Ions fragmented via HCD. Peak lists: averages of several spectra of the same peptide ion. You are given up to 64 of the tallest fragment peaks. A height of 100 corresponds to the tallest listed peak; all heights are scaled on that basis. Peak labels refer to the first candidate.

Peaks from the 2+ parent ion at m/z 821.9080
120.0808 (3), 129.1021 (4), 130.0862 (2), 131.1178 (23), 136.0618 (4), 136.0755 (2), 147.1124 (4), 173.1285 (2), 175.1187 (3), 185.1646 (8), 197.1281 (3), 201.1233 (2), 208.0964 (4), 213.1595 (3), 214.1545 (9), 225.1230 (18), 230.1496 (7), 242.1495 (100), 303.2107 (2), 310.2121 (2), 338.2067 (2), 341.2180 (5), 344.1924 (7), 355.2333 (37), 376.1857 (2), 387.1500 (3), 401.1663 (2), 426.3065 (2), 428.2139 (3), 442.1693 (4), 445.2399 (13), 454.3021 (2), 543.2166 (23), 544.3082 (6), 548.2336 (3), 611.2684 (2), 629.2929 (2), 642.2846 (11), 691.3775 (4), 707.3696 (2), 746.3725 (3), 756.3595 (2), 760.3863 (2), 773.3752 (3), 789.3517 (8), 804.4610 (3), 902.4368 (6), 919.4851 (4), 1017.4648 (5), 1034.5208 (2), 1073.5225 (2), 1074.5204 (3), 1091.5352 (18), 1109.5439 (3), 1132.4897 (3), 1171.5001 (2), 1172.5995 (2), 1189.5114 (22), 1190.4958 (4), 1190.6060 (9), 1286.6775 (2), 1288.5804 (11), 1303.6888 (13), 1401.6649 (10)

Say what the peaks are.
* 120.08 = imm(F)
* 129.10 = y1-H2O
* 130.09 = y1-NH3
* 147.11 = y1
* 173.13 = VT-CO internal
* 185.16 = LV-CO internal
* 201.12 = VT internal
* 213.16 = LV internal
* 214.15 = a2
* 225.12 = b2-NH3
* 230.15 = y2-H3PO4
* 242.15 = b2
* 338.21 = b3-NH3
* 341.22 = QLV internal
* 344.19 = y3-H3PO4
* 355.23 = b3
* 376.19 = DLF internal
* 387.15 = VGDD internal
* 401.17 = GDDL internal
* 426.31 = a4
* 442.17 = y3
* 445.24 = y4-H3PO4
* 454.30 = b4
* 543.22 = y4
* 544.31 = y5-H3PO4
* 642.28 = y5
* 691.38 = y6-H3PO4
* 756.36 = y13-H2O++
* 789.35 = y6
* 804.46 = y7-H3PO4
* 902.44 = y7
* 919.49 = y8-H3PO4
* 1017.46 = y8
* 1034.52 = y9-H3PO4
* 1091.54 = y10-H3PO4
* 1132.49 = y9
* 1171.50 = y10-H2O
* 1189.51 = y10
* 1190.50 = y10 13C
* 1190.61 = y11-H3PO4
* 1288.58 = y11
* 1303.69 = y12-H3PO4
* 1401.66 = y12

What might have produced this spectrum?
IQLVGDDLFVTNT[Phospho]K 98%

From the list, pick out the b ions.
b2, b3 and b4.

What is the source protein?
Enolase (eno, P0A6P9), residues 312 to 325.

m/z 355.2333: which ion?
m/z 355.2333, ion b3, the first 3 residues (IQL), charge 1+.